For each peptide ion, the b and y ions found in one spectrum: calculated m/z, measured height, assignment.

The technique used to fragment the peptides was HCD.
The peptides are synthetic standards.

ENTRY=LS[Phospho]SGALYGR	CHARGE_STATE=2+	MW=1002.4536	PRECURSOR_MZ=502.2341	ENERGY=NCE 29
	395.204; 100 (y3)
	508.288; 98 (y4)
	723.378; 95 (y7)
	636.346; 81 (y6)
	579.325; 39 (y5)
	232.140; 30 (y2)
	890.377; 23 (y8)
	281.090; 22 (b2)
	175.119; 14 (y1)
	254.648; 5 (y4^2)
	290.166; 3 (y5^2)
	318.677; 3 (y6^2)

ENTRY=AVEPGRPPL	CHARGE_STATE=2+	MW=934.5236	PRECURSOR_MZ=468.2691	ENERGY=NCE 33
	636.383; 100 (y6)
	171.113; 37 (b2)
	326.207; 27 (y3)
	765.425; 25 (y7)
	318.695; 21 (y6^2)
	539.330; 14 (y5)
	229.155; 9 (y2)
	300.155; 3 (b3)
	132.102; 2 (y1)
	482.309; 2 (y4)

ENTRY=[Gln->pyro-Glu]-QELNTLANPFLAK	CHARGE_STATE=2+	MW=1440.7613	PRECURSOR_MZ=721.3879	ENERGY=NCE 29
	760.435; 100 (y7)
	569.257; 61 (b5)
	575.355; 52 (y5)
	873.519; 47 (y8)
	689.398; 43 (y6)
	974.567; 25 (y9)
	218.150; 24 (y2)
	331.234; 12 (y3)
	147.113; 11 (y1)
	354.166; 11 (b3)
	468.209; 9 (b4)
	682.341; 7 (b6)
	1088.610; 6 (y10)
	753.378; 5 (b7)
	241.082; 3 (b2)
	478.302; 3 (y4)
	867.421; 1 (b8)

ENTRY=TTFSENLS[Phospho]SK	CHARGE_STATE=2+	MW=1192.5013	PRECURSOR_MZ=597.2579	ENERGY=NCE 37
	203.103; 100 (b2)
	147.113; 59 (y1)
	234.145; 39 (y2)
	844.345; 23 (y7)